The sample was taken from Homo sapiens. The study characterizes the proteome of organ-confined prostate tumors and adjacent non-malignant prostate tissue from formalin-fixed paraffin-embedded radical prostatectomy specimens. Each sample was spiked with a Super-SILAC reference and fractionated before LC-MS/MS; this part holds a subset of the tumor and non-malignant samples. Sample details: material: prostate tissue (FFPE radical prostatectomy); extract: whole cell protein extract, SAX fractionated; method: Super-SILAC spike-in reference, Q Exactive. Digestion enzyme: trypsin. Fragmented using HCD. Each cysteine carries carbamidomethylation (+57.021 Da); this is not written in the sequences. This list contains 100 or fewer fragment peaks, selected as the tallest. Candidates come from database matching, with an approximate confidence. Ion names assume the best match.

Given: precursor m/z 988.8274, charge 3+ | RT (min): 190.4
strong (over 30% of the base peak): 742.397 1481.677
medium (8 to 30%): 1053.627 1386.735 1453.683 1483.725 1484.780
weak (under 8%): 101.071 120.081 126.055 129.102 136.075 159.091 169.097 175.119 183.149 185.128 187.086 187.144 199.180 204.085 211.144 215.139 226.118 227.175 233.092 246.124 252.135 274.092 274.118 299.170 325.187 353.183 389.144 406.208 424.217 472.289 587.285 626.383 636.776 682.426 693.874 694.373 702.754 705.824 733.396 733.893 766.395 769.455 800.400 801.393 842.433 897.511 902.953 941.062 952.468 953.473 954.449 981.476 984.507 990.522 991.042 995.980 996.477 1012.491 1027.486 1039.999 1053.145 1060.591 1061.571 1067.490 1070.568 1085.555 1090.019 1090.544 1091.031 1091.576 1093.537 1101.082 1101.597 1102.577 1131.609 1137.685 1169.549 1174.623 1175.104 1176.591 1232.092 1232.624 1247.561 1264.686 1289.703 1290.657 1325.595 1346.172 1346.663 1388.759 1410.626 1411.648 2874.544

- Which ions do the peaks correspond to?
  175.119 y(1), 472.289 y(4), 682.426 y(6), 769.455 y(7), 897.511 y(8), 1060.591 y(9), 1131.609 y(10), 1289.703 y(12), 1386.735 y(13), 693.874 y(13)++, 742.397 y(14)++, 1346.172 y(25)++, 274.118 b(2), 389.144 b(3), 952.468 b(7), 1067.490 b(8), 1410.626 b(12), 705.824 b(12)++, 1481.677 b(13), 733.396 y(14)-H2O++, 733.893 y(14)-NH3++, 246.124 a(2), 1453.683 a(13), 169.097 int. AP, 183.149 int. PL-CO, 211.144 int. PL, 226.118 int. GAP, 252.135 int. PPG, 353.183 int. PPGT, 424.217 int. PPGTA, 587.285 int. PPGTAY, 101.071 imm(Q), 120.081 imm(F), 136.075 imm(Y), 159.091 imm(W), 694.373 y(13)++ 13C, 1346.663 y(25)++ 13C

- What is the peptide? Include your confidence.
  SWDIFFRN(+0.98)TNAGAPPGTAYQSPLPLSR
Match probability: 90%
Other contenders: SWDIFFRNTN(+0.98)AGAPPGTAYQSPLPLSR (5%)